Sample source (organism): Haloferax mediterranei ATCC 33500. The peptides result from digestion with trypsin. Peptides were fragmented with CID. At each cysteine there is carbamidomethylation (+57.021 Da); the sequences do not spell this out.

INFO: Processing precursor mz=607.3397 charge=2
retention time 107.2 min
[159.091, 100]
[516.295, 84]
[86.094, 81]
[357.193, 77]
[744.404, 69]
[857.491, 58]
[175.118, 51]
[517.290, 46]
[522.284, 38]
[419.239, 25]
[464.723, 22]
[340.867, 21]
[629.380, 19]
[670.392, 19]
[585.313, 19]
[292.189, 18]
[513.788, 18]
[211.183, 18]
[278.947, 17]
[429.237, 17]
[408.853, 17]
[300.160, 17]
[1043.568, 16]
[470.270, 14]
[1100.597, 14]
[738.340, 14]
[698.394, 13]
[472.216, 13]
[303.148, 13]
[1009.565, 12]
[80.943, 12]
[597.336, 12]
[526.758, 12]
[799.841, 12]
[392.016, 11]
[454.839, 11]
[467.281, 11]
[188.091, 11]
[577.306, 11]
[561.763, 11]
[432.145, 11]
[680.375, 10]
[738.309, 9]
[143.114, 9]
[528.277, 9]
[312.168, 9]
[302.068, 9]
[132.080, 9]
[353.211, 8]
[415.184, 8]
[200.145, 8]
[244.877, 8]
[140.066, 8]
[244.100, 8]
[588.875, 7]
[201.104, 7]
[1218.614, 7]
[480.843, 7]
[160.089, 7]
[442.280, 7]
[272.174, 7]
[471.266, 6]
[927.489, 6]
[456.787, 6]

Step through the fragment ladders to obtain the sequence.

The 2+ precursor ion, m/z 607.3397, has neutral mass 1212.665 Da.

Stepping through the y ions from the C-terminus, beginning from water plus a proton (19.018):
y1 175.118: +156.100 = R
y3 419.239: +244.121 = a gap that could be F + P, or L/I + M
y4 516.295: +97.056 = P
y5 629.380: +113.085 = L/I
y6 744.404: +115.024 = D
y7 857.491: +113.087 = L/I
y8 1043.568: +186.077 = W
y9 1100.597: +57.029 = G
From the end of the y ladder to the whole peptide (MH+): 113.08 = L/I

Stepping through the b ions from the N-terminus, beginning from a proton (1.007):
b ion 357.193: +356.186 = an unread stretch
b ion 470.270: +113.077 = L/I
b ion 585.313: +115.043 = D
b ion 698.394: +113.081 = L/I

Reading, N- to C-terminus: LGWLDLP(244.121 Da)R (unresolved stretches are given as masses). L stands for leucine or isoleucine, which have the same mass.

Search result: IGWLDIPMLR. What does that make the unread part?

244.121 Da is ML, whose residues add up to 244.125.
Its calculated mass is 1212.669 Da, and the precursor gives 1212.665.

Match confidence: very high
Marked peaks: 86.094 (imm(L/I)); 159.091 (imm(W)); 175.118 (y1); 357.193 (b3); 419.239 (y3); 442.280 (a4); 470.270 (b4); 472.216 (internal GWLD); 516.295 (y4); 522.284 (y8^2); 528.277 (internal WLDI); 585.313 (b5); 629.380 (y5); 670.392 (a6); 680.375 (b6-H2O); 698.394 (b6); 744.404 (y6); 857.491 (y7); 1043.568 (y8); 1100.597 (y9)